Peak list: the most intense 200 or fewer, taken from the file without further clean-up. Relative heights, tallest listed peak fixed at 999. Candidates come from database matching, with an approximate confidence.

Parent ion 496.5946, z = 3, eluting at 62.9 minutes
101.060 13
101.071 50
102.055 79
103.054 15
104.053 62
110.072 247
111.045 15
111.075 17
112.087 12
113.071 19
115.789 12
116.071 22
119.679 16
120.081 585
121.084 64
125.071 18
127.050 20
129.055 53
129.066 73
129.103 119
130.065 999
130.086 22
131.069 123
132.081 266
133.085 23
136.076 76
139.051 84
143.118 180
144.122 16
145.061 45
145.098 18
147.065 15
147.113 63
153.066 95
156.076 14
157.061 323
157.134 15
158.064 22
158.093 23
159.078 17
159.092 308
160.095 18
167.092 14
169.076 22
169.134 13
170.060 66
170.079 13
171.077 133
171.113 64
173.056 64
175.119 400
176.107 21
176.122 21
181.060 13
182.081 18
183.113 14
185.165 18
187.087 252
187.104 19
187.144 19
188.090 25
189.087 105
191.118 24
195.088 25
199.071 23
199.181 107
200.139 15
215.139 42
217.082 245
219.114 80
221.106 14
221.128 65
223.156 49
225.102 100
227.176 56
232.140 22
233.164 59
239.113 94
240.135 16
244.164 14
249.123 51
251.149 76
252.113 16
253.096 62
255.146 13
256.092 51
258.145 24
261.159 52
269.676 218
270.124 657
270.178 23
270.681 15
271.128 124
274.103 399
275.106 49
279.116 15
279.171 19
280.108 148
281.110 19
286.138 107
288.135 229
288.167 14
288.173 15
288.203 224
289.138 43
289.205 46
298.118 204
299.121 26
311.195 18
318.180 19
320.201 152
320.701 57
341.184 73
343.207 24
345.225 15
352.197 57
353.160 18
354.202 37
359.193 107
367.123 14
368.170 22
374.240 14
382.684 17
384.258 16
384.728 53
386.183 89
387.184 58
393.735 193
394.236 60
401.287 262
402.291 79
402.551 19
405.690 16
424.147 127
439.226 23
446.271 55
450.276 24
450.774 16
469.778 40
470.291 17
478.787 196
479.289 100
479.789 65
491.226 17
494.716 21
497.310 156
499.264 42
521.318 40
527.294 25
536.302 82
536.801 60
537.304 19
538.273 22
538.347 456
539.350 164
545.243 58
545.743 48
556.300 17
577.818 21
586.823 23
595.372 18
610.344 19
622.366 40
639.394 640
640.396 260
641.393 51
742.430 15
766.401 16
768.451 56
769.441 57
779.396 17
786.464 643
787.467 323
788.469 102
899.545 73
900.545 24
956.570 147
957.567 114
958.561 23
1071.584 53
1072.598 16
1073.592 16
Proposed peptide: EWTDGLFTHILR - confident, 99%
Modifications: none; Monoisotopic mass: 1486.7569 Da; Intensity explained: 62%; Species: Drosophila melanogaster
Marked peaks:
175.119	y1
288.203	y2
401.287	y3
538.347	y4
269.676	y4++
639.394	y5
320.201	y5++
786.464	y6
393.735	y6++
899.545	y7
450.276	y7++
956.570	y8
478.787	y8++
1071.584	y9
536.302	y9++
586.823	y10++
158.093	y1-NH3
384.258	y3-NH3
521.318	y4-NH3
622.366	y5-NH3
311.195	y5-H2O++
768.451	y6-H2O
769.441	y6-NH3
384.728	y6-H2O++
469.778	y8-H2O++
527.294	y9-H2O++
577.818	y10-H2O++
298.118	b2-H2O
102.055	a1
288.135	a2
143.118	internal GL-CO
145.061	internal DG-CO
171.113	internal GL
173.056	internal DG
189.087	internal TD-CO
199.071	internal TD-H2O
199.181	internal IL-CO
217.082	internal TD
221.128	internal FT-CO
223.156	internal HI-CO
227.176	internal IL
233.164	internal LF-CO
239.113	internal TH
249.123	internal FT
251.149	internal HI
256.092	internal TDG-H2O
261.159	internal LF
274.103	internal TDG
286.138	internal DGL
318.180	internal GLF
352.197	internal THI
368.170	internal FTH-H2O
386.183	internal FTH
499.264	internal LFTH
110.072	imm. H
112.087	imm. R-NH3
120.081	imm. F
159.092	imm. W
111.075	imm. H M+1
121.084	imm. F M+1
144.122	internal GL-CO M+1
160.095	imm. W M+1
176.122	y1 M+1
270.178	y4++ M+1
270.681	y4++ M+2
275.106	internal TDG M+1
289.205	y2 M+1
299.121	b2-H2O M+1
320.701	y5++ M+1
394.236	y6++ M+1
402.291	y3 M+1
450.774	y7++ M+1
479.289	y8++ M+1
479.789	y8++ M+2
536.801	y9++ M+1
537.304	y9++ M+2
539.350	y4 M+1
640.396	y5 M+1
787.467	y6 M+1
788.469	y6 M+2
900.545	y7 M+1
957.567	y8 M+1

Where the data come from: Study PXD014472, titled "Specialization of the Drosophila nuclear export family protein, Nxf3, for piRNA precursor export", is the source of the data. Sample origin: Drosophila melanogaster. The sample: strain: w1118; material: ovary; genotype: wild type (control); time: 3-5 days old; treatment: Nxf3 immunoprecipitation; extract: anti-Nxf3 immunoprecipitate, on-bead trypsin digest. Proteolytic enzyme: trypsin. Fragmentation was carried out by HCD, with Q Exactive HF as the instrument.